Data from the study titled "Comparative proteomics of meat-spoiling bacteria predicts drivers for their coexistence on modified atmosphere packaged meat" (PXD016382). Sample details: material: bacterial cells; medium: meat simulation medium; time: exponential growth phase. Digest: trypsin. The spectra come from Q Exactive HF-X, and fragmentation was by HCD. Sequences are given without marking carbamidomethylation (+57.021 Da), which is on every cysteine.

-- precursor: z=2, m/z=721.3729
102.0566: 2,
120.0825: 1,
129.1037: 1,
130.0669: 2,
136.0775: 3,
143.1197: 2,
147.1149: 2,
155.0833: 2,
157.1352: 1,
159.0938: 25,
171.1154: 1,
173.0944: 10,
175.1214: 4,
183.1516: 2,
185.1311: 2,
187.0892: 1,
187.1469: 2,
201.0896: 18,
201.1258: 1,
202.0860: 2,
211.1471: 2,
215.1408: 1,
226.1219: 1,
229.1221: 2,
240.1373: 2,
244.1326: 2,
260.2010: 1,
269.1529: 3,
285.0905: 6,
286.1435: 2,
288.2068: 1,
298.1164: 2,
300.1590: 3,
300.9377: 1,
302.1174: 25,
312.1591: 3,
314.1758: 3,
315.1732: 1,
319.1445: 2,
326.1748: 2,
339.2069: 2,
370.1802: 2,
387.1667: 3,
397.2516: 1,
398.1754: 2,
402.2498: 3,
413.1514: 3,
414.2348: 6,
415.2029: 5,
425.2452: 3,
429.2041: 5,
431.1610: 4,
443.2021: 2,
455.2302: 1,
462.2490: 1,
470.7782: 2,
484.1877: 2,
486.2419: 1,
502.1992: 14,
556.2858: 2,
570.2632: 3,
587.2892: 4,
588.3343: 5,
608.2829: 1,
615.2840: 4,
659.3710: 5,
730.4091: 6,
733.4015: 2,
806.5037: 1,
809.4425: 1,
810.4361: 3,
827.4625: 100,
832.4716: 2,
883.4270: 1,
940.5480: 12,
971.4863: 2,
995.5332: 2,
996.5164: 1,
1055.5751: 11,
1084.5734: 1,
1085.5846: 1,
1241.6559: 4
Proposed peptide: AEWDLPAAWNLR - very strong, 99%
Modifications: none | Chemical formula: C67H96N18O18 | Theoretical neutral mass: 1440.7150 Da | Matched intensity: 76% | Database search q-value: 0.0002 | Protein match: Nitroreductase family protein (RAK27_17615, A0AAW9JVB8) | Organism: Carnobacterium maltaromaticum | Observed mass: 1440.731 Da | Residues the ladder does not order: A1-E2
Assignments:
102.0566,immonium E
159.0938,immonium W
173.0944,a2
175.1214,y1
183.1516,int(LP-CO)
201.0896,b2
201.1258,int(DL-CO)
211.1471,int(LP)
229.1221,int(DL)
240.1373,int(PAA)
288.2068,y2
302.1174,int(WD)
326.1748,int(DLP)
387.1667,b3
402.2498,y3
413.1514,int(EWD-H2O)
414.2348,y7++
415.2029,int(WDL)
431.1610,int(EWD)
470.7782,y8++
484.1877,b4-H2O
502.1992,b4
587.2892,a5
588.3343,y4
615.2840,b5
659.3710,y5
730.4091,y6
810.4361,y7-NH3
827.4625,y7
940.5480,y8
1055.5751,y9
1241.6559,y10